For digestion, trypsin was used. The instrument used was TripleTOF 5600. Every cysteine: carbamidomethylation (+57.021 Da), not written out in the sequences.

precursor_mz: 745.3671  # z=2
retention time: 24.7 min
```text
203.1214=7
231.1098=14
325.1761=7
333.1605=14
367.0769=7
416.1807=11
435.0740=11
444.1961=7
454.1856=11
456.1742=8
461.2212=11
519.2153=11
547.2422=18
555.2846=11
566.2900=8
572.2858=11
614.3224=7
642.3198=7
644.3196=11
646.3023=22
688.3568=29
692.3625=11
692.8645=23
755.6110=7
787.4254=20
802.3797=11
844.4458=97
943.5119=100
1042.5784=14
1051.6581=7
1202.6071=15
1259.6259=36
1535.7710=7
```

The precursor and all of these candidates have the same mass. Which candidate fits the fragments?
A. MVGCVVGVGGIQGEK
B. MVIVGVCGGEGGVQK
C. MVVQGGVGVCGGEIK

The answer is MVGCVVGVGGIQGEK, option A. Ion matches (b and y): 10 for A, 2 for B and 3 for C.

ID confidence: confident, 99%
Peak annotations: 688.36 (y7) | 787.43 (y8) | 844.45 (y9) | 943.51 (y10) | 1042.58 (y11) | 1202.61 (y12) | 1259.63 (y13) | 231.11 (b2) | 646.30 (b6) | 802.38 (b8) | 444.20 (y4-NH3) | 203.12 (a2)